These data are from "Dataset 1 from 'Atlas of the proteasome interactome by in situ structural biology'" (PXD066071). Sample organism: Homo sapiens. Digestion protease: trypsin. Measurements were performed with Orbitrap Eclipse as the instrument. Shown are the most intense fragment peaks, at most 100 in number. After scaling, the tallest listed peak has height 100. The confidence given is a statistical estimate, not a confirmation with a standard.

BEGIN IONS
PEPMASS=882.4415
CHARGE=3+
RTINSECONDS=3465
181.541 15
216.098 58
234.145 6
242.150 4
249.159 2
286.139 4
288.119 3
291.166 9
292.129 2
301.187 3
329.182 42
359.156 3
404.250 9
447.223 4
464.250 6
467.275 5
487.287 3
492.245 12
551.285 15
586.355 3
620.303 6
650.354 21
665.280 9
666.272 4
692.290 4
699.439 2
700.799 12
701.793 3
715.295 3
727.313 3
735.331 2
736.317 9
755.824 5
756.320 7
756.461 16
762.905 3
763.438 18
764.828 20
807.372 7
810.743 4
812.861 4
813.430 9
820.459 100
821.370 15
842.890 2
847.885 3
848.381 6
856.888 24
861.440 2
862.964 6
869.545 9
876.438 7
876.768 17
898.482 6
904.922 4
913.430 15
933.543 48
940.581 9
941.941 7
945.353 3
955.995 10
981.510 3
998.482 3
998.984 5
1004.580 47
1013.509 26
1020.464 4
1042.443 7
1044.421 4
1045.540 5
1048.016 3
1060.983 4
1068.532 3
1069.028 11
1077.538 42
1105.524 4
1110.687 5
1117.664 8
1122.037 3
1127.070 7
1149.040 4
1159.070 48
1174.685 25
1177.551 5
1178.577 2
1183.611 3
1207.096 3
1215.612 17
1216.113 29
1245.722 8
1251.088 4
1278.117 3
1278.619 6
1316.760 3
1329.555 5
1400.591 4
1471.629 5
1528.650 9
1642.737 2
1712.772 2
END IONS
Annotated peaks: 234.15 (y2 +SK); 291.17 (y3 +G); 404.25 (y4 +L); 551.29 (y5 +M[Oxidation]); 650.35 (y6 +V); 763.44 (y7 +L); 820.46 (y8 +G); 933.54 (y9 +L); 467.28 (y9^2); 1004.58 (y10 +A); 1117.66 (y11 +L); 1174.69 (y12 +G); 1245.72 (y13 +A); 1316.76 (y14 +A); 762.91 (y16^2 +GE[Cation:Na]); 813.43 (y17^2 +T); 862.96 (y18^2 +V); 898.48 (y19^2 +A); 956.00 (y20^2 +D); 1013.51 (y21^2 +D); 1077.54 (y22^2 +Q); 1159.07 (y23^2 +Y); 1215.61 (y24^2 +L); 810.74 (y24^3); 216.10 (b2 +TN); 329.18 (b3 +L); 492.25 (b4 +Y); 620.30 (b5 +Q); 735.33 (b6 +D); 1020.46 (b9 +DAV); 1329.56 (b12 +TGE[Cation:Na]); 1400.59 (b13 +A); 1471.63 (b14 +A); 1528.65 (b15 +G); 1712.77 (b17 +LA); 487.29 (y5-CH4SO); 586.36 (y6-CH4SO); 699.44 (y7-CH4SO); 756.46 (y8-CH4SO); 869.55 (y9-CH4SO); 940.58 (y10-CH4SO); 1110.69 (y12-CH4SO); 981.51 (y21-CH4SO^2); 1045.54 (y22-CH4SO^2); 1068.53 (y22-H2O^2); 1069.03 (y22-NH3^2); 1127.07 (y23-CH4SO^2); 1183.61 (y24-CH4SO^2); 1207.10 (y24-NH3^2); 301.19 (a3); 464.25 (a4); 876.44 (parent-H2O^3); 876.77 (parent-NH3^3); 242.15 (int(AGL)); 286.14 (int(DAV)); 292.13 (int(YQ)); 1216.11 (y24^2 isotope)
Possible identities:
- TNLYQDDAVTGEAAGLALGLVM[Oxidation]LGSK, carrying a sodium ion in place of a proton (+21.982 Da) at an undetermined site - high, 90%
Source protein: 26S proteasome non-ATPase regulatory subunit 1 (PSMD1, Q99460); Location: 499-524